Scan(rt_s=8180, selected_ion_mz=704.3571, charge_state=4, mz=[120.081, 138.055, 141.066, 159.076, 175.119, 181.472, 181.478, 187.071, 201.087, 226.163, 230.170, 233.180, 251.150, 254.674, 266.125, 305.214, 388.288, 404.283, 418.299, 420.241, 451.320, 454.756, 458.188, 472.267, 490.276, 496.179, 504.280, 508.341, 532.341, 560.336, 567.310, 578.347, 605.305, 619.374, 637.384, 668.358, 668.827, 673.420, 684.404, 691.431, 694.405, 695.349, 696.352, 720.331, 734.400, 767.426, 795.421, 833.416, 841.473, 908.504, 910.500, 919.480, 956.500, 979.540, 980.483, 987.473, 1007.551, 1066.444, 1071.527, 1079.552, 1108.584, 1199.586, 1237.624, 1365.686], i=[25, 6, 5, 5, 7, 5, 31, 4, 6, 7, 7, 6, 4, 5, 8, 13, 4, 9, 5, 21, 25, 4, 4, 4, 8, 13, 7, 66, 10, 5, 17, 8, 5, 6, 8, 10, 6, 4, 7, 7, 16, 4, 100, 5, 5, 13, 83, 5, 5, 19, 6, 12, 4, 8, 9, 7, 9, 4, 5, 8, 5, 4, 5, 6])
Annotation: 120.081 [F immonium]; 159.076 [GE-CO internal]; 187.071 [GE internal]; 201.087 [AE internal]; 226.163 [y1²⁺]; 251.150 [IH internal]; 254.674 [y2²⁺]; 266.125 [HQ internal]; 305.214 [tag ion]; 420.241 [b1]; 451.320 [y1]; 458.188 [AEEQ internal]; 496.179 [HQDD internal]; 508.341 [y2]; 567.310 [b2]; 619.374 [y3-H2O]; 637.384 [y3]; 668.358 [a3]; 668.827 [y9²⁺]; 694.405 [y4]; 696.352 [b3]; 767.426 [a4]; 795.421 [b4]; 841.473 [y5]; 908.504 [b5]; 956.500 [y6]; 979.540 [b6]; 987.473 [b14²⁺]; 1071.527 [y7]; 1108.584 [b7]; 1199.586 [y8]; 1237.624 [b8]; 1365.686 [b9]
Proposed sequence: [TMTpro]-DFEVIAEEQIHQDDFGEGK[TMTpro] (prob. 99%)
Molecular formula: C112[13C]14H190N26[15N]4O42; Precursor error: -0.4 ppm; Share of listed intensity explained: 70%; Bonds covered: 18 of 18; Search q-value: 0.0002; Neutral mass: 2813.399 Da; Stretches of unproven order: none

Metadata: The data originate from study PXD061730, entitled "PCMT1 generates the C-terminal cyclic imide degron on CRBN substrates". The study covers Homo sapiens and Mus musculus. Sample details: run type: fraction series; material: hippocampus; tmt channels: wild type and Crbn knockout mice (4 each); fraction: 10. Peptides were produced with trypsin as the protease. The mass spectrometer used was Orbitrap Eclipse, with HCD as the fragmentation method.